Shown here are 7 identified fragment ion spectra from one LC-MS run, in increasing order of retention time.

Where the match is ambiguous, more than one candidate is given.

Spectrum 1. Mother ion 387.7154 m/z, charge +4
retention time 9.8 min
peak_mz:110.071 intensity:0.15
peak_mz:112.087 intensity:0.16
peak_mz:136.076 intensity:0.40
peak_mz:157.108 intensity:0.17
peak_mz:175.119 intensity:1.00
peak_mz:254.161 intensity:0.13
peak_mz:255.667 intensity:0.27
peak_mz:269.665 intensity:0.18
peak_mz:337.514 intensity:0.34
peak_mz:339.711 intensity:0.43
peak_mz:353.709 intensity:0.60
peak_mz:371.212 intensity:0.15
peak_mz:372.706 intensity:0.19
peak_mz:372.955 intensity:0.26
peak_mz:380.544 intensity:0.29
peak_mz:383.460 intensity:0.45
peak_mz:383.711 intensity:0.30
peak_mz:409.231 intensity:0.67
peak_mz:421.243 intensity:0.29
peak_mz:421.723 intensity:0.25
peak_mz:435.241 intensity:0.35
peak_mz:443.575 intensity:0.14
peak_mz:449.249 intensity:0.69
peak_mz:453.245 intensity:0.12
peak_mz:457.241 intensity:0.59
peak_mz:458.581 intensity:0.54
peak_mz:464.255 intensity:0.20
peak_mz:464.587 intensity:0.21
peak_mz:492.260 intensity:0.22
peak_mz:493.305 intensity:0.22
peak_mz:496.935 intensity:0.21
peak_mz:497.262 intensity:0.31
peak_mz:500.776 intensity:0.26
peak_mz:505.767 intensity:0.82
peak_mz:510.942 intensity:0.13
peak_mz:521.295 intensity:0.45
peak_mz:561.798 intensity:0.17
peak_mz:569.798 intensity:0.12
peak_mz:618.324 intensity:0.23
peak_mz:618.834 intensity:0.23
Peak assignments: y(1) +R (175.119) | y(3) +PH (409.231) | y(6)^2+ +YNR (421.723) | y(7)^2+ +A (457.241) | y(8)^2+ +P (505.767) | y(8)^3+ (337.514) | y(10)^2+ +GA (569.798) | y(11)^2+ +P (618.324) | y(12)^3+ +R (464.587) | b(2)^2+ +RR (157.108) | b(5)^2+ +PGA (269.665) | b(7)^2+ +PA (353.709) | b(8)^2+ +Y (435.241) | b(9)^2+ +N (492.260) | b(10)^3+ +R (380.544) | b(11)^2+ +P (618.834) | b(12)^3+ +H (458.581) | b(5)-NH3 (521.295) | b(10)-NH3^2+ (561.798) | parent-NH3^4+ (383.460) | internal RP (254.161) | immonium H (110.071) | immonium R-NH3 (112.087) | immonium Y (136.076) | parent-NH3^4+ iso1 (383.711)
Best candidate: RRPGAPAYNRPHR, probability 99%

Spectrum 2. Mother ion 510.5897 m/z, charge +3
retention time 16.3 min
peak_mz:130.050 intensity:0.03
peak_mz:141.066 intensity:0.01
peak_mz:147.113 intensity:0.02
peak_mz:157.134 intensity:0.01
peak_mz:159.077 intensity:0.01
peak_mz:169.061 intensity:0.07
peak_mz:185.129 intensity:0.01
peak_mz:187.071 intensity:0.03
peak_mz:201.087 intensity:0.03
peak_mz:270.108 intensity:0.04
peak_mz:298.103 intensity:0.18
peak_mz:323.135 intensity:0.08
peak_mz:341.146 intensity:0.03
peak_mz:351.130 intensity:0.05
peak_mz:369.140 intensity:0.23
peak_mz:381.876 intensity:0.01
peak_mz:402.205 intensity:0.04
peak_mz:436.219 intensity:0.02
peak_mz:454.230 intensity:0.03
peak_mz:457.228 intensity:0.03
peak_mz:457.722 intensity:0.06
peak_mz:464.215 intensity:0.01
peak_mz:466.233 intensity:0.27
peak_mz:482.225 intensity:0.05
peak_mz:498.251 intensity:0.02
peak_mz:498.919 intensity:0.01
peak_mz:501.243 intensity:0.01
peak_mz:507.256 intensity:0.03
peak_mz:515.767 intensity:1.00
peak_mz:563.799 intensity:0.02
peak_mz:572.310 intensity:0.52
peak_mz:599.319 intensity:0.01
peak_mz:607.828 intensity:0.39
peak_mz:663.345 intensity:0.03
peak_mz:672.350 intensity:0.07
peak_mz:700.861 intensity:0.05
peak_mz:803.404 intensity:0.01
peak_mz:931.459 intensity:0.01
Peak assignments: y(1) +K (147.113) | y(6) (803.404) | y(6)^2+ (402.205) | y(7) +Q (931.459) | y(7)^2+ (466.233) | y(8)^2+ +V (515.767) | y(9)^2+ +L (572.310) | y(10)^2+ +A (607.828) | y(11)^2+ +E (672.350) | y(12)^2+ +G (700.861) | b(2) +EG (187.071) | y(7)-H2O^2+ (457.228) | y(7)-NH3^2+ (457.722) | y(8)-NH3^2+ (507.256) | y(9)-NH3^2+ (563.799) | y(10)-NH3^2+ (599.319) | y(11)-H2O^2+ (663.345) | b(2)-H2O (169.061) | b(3)-H2O (298.103) | b(4)-H2O (369.140) | b(5)-H2O (482.225) | a(2) (159.077) | internal AL-CO (157.134) | internal AL (185.129) | internal EA (201.087)
Best candidate: EGEALVQQRENEK, probability 99%

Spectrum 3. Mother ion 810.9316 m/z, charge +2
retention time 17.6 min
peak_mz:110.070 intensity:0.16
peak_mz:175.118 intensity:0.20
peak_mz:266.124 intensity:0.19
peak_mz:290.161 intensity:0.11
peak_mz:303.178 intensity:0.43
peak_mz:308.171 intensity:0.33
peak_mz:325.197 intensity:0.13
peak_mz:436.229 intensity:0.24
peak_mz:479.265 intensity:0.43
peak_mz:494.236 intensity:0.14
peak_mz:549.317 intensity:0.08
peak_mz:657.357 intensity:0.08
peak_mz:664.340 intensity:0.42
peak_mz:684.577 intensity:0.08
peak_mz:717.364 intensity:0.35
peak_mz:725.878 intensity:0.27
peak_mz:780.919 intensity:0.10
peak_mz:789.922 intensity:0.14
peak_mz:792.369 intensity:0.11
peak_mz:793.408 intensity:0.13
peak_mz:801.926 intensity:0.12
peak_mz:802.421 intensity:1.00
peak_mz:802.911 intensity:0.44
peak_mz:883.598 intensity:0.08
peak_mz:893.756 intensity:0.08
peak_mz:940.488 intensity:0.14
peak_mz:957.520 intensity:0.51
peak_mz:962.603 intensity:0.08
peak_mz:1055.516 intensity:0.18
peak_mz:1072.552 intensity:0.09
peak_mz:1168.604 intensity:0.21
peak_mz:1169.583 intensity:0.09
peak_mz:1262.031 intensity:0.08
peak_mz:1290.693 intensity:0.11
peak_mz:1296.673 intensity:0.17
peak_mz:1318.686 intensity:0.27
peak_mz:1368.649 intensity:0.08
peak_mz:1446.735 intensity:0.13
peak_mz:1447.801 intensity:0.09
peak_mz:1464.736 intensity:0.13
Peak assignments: y(1) +R (175.118) | y(2) +Q (303.178) | y(7) (957.520) | y(7)^2+ (479.265) | y(8) +D (1072.552) | y(10)^2+ +QI (657.357) | y(11)^2+ +H (725.878) | b(3) +AVH (308.171) | b(4) +Q (436.229) | b(5) +I (549.317) | b(6) +D (664.340) | b(11) (1318.686) | b(12) +Q (1446.735) | y(7)-NH3 (940.488) | y(8)-NH3 (1055.516) | y(9)-NH3 (1168.604) | y(10)-NH3 (1296.673) | y(11)-NH3^2+ (717.364) | b(3)-H2O (290.161) | a(11) (1290.693) | parent-H2O^2+ (801.926) | parent-NH3^2+ (802.421) | internal HQ (266.124) | internal HQID (494.236) | immonium H (110.070)
Best candidate: AVHQIDQLQREQR, probability 99%

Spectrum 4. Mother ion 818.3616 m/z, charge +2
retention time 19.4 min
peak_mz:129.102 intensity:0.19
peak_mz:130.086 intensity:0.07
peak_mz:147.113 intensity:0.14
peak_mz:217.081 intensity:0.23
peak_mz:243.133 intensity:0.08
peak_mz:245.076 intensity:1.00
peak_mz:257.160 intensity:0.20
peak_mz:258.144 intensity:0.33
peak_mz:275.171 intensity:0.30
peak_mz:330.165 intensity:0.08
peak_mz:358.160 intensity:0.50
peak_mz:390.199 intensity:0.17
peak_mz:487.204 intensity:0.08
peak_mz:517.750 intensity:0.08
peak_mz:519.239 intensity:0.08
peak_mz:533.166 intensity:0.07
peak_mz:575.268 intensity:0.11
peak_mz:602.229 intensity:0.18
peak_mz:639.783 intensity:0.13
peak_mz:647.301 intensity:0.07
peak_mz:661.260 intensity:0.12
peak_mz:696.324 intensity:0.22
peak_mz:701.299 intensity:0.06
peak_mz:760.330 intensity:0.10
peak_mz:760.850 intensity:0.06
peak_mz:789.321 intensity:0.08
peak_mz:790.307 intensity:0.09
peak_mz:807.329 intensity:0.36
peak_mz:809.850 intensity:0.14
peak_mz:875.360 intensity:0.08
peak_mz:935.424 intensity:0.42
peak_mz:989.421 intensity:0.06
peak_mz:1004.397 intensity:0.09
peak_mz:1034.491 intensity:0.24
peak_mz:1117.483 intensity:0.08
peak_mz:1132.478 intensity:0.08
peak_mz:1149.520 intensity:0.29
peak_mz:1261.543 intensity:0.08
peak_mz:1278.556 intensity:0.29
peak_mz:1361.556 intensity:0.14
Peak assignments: y(1) +K (147.113) | y(2) +Q (275.171) | y(3) +D (390.199) | y(4) +E (519.239) | y(5) +Q (647.301) | y(6) +C(+57.02) (807.329) | y(7) +K (935.424) | y(8) +V (1034.491) | y(8)^2+ (517.750) | y(9) +D (1149.520) | y(9)^2+ (575.268) | y(10) +E (1278.556) | y(10)^2+ (639.783) | y(11)^2+ +I (696.324) | y(12)^2+ +E (760.850) | b(2) +DE (245.076) | b(3) +I (358.160) | b(4) +E (487.204) | b(5) +D (602.229) | b(6) +V (701.299) | b(8) +KC(+57.02) (989.421) | b(9) +Q (1117.483) | b(11) +ED (1361.556) | y(1)-H2O (129.102) | y(1)-NH3 (130.086) | y(2)-H2O (257.160) | y(2)-NH3 (258.144) | y(6)-H2O (789.321) | y(6)-NH3 (790.307) | y(10)-NH3 (1261.543) | a(2) (217.081) | a(3) (330.165) | parent-NH3^2+ (809.850) | internal EI (243.133) | internal C(+57.02)QED (533.166)
Best candidate: DEIEDVKC(+57.02)QEDQK, probability 99%

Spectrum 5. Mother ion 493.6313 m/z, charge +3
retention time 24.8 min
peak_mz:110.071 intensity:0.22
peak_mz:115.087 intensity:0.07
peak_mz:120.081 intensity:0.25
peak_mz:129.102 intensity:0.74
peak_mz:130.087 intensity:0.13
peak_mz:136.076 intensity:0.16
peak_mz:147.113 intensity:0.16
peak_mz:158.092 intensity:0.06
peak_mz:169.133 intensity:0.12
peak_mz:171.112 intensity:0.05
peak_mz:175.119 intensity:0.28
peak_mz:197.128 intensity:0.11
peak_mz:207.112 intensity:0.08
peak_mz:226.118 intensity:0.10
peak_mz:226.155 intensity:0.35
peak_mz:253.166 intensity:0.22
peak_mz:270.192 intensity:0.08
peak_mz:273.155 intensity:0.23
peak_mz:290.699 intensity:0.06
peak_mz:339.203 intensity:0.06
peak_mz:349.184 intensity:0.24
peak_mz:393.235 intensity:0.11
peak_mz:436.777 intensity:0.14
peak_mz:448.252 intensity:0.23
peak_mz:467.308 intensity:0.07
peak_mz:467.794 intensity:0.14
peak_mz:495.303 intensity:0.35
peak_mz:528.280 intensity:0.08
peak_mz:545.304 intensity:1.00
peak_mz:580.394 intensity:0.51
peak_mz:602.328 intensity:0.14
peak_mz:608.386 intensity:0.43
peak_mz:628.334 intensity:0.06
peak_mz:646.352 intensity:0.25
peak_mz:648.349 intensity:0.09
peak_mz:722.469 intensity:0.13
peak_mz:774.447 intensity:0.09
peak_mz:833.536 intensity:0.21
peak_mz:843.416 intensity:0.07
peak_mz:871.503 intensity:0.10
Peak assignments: y(1) +R (175.119) | y(3) +SS (349.184) | y(4) +V (448.252) | y(5) +P (545.304) | y(5)^2+ (273.155) | y(6) +T (646.352) | y(7) +K (774.447) | y(8) +P (871.503) | b(2) +LR (270.192) | b(4) +PQ (495.303) | b(5) +L (608.386) | b(7) +PK (833.536) | b(8)^2+ +T (467.794) | y(1)-NH3 (158.092) | y(5)-NH3 (528.280) | b(2)-NH3 (253.166) | a(4) (467.308) | a(5) (580.394) | internal PV-CO (169.133) | internal PV (197.128) | internal PQ (226.118) | internal PK (226.155) | internal PQL (339.203)
Best candidate: LRPQLPKTPVSSR, probability 99%

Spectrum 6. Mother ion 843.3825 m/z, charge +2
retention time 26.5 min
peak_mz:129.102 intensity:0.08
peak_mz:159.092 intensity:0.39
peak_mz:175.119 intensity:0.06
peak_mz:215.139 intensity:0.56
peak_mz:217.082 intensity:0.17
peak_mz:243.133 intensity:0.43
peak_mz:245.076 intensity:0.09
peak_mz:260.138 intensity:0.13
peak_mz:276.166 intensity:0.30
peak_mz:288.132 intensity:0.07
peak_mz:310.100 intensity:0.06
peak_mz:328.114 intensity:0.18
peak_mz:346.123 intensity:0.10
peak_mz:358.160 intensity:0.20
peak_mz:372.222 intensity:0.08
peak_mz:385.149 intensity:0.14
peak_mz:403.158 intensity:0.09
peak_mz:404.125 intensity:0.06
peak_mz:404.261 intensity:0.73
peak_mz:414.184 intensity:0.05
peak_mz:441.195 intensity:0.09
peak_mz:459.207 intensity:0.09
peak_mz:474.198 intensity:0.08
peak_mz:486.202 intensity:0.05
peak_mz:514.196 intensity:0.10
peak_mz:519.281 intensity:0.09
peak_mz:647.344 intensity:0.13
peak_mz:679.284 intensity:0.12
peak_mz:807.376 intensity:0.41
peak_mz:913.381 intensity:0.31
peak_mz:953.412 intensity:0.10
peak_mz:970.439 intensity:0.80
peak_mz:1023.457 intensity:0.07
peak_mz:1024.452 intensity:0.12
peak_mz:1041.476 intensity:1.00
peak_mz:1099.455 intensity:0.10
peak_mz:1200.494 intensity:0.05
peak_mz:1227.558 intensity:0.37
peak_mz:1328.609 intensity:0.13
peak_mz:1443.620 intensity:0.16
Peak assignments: y(3) +TRK (404.261) | y(5) +QD (647.344) | y(6) +C(+57.02) (807.376) | y(7) +Y (970.439) | y(8) +A (1041.476) | y(9) +W (1227.558) | y(10) +T (1328.609) | y(11) +D (1443.620) | b(2) +LE (243.133) | b(3) +D (358.160) | b(4) +T (459.207) | y(1)-H2O (129.102) | y(7)-NH3 (953.412) | y(8)-H2O (1023.457) | y(8)-NH3 (1024.452) | b(4)-H2O (441.195) | a(2) (215.139) | internal DT (217.082) | internal ED (245.076) | internal TW-CO (260.138) | internal TW (288.132) | internal EDT-H2O (328.114) | internal EDT (346.123) | internal DTW-H2O (385.149) | internal DTW (403.158) | internal C(+57.02)QD (404.125) | internal DTWA (474.198) | immonium W (159.092)
Best candidate: LEDTWAYC(+57.02)QDTRK, probability 99%

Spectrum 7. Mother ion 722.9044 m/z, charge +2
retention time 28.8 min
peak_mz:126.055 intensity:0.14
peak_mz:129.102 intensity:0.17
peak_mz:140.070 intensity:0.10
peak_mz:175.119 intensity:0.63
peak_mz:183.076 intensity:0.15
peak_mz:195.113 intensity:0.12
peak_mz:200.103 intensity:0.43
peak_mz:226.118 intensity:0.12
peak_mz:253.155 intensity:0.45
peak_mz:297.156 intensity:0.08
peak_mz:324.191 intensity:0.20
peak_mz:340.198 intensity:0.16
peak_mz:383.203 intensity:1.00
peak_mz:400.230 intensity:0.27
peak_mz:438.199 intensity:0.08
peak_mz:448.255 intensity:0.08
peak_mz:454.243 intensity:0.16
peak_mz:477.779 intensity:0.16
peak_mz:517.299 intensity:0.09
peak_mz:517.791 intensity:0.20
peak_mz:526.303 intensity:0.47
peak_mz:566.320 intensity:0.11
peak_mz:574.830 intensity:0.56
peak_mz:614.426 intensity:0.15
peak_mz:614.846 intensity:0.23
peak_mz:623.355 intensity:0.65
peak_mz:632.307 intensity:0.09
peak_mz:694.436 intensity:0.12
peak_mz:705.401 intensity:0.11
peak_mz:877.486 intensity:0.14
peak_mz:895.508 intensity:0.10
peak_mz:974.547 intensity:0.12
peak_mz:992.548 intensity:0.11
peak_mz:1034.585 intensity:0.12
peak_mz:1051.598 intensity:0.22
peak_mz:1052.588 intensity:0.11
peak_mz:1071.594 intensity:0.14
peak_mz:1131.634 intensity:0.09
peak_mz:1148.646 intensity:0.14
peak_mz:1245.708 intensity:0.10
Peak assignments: y(1) +R (175.119) | y(8)^2+ (477.779) | y(9) +P (1051.598) | y(9)^2+ (526.303) | y(10) +P (1148.646) | y(10)^2+ (574.830) | y(11) +P (1245.708) | y(11)^2+ (623.355) | b(2) +AQ (200.103) | b(3) +P (297.156) | y(9)-H2O^2+ (517.299) | y(9)-NH3^2+ (517.791) | y(10)-NH3 (1131.634) | y(10)-NH3^2+ (566.320) | y(11)-NH3^2+ (614.846) | b(2)-NH3 (183.076) | internal PP (195.113) | internal QP (226.118) | internal PPQD (438.199) | internal PPPPQD (632.307)
Best candidate: AQPPPPQDLLGRR, probability 90%

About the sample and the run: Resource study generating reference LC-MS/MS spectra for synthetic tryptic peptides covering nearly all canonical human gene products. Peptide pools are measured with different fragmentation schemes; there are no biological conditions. Sample details: run type: standard. The method of fragmentation was HCD. These are synthetic peptides, not a digest.